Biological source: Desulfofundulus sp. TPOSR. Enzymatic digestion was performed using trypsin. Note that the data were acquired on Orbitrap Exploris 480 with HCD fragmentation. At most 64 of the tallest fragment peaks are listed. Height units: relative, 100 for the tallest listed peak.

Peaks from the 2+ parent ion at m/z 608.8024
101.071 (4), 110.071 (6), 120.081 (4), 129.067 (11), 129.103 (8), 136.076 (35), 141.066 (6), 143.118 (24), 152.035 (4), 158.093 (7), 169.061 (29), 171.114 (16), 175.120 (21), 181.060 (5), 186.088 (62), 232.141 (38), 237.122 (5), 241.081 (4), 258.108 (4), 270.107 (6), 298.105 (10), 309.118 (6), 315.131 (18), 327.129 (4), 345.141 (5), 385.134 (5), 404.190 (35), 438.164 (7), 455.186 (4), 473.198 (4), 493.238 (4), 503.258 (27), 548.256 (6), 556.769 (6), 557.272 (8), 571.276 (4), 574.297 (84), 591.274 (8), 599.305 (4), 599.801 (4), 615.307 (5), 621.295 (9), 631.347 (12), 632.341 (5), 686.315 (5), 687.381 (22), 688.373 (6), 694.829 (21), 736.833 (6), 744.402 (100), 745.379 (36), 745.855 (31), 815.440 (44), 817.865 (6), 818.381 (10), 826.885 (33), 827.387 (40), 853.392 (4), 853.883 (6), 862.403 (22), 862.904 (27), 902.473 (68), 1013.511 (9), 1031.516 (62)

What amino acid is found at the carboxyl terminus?
Arginine, R.

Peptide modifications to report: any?
Modifications to report: none.

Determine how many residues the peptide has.
The peptide has 13 residues.

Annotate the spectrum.
101.071  immonium Q
129.067  internal AG
143.118  internal GI-CO
158.093  a2
169.061  b2-NH3
171.114  internal GI
175.120  y1
186.088  b2
232.141  y2
258.108  internal QE
298.105  b3-NH3
315.131  b3
327.129  internal QES-H2O
345.141  internal QES
385.134  b4-NH3
404.190  y4
455.186  b5-H2O
473.198  b5
503.258  y5
557.272  y6-NH3
574.297  y6
599.801  precursor-H2O++
687.381  y7
744.402  y8
815.440  y9
902.473  y10
1013.511  y11-H2O
1031.516  y11

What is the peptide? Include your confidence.
1. GQESAGIAVGDGR [almost certain]